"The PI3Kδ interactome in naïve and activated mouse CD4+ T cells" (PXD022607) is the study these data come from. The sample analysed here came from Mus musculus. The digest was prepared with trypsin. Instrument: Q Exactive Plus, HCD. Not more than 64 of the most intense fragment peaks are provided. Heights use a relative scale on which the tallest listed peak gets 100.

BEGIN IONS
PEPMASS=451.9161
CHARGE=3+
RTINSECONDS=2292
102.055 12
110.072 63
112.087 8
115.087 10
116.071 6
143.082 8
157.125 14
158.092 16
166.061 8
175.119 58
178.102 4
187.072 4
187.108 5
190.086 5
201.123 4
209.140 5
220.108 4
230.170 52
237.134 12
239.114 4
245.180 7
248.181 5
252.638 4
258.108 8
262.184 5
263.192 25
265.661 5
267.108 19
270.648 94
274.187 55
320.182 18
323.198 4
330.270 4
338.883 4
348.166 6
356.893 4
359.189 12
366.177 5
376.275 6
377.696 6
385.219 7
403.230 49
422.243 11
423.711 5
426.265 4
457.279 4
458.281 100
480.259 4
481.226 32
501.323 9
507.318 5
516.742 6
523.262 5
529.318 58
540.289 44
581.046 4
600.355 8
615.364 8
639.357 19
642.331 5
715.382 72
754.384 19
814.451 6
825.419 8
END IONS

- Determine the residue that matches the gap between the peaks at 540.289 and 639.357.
  The difference is 99.068, which corresponds to valine (V), residue mass 99.068.

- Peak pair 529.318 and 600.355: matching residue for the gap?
  Observed 71.037, residue mass 71.037, matched to alanine (A).

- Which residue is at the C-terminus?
  Arginine (R)

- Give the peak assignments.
    458.281 b1
  270.648 y4++
  715.382 b4
  110.072 Imm-H
  529.318 b2
  175.119 y1
  274.187 y2
  230.170 cleaved tag
  403.230 y3
  540.289 y4
  267.108 int HE
  754.384 y6
  639.357 y5
  320.182 y5++
  158.092 y1-NH3
  237.134 int VH
  102.055 Imm-E
  115.087 int AA-CO
  501.323 a2
  600.355 b3
  112.087 Imm-R-NH3
  825.419 y7
  143.082 int AA
  258.108 int AAD
  385.219 y3-H2O
  814.451 b5
  377.696 y6++
  348.166 int VHE-H2O
  523.262 y4-NH3
  366.177 int VHE
  209.140 int VH-CO
  187.072 int AD
  239.114 int HE-CO

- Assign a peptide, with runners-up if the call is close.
  (tmt)-K(succ)AADVHEVR
Est. probability: 0.90

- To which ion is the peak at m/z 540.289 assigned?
  m/z 540.289 = y4; the last 4 residues (HEVR), charge 1+.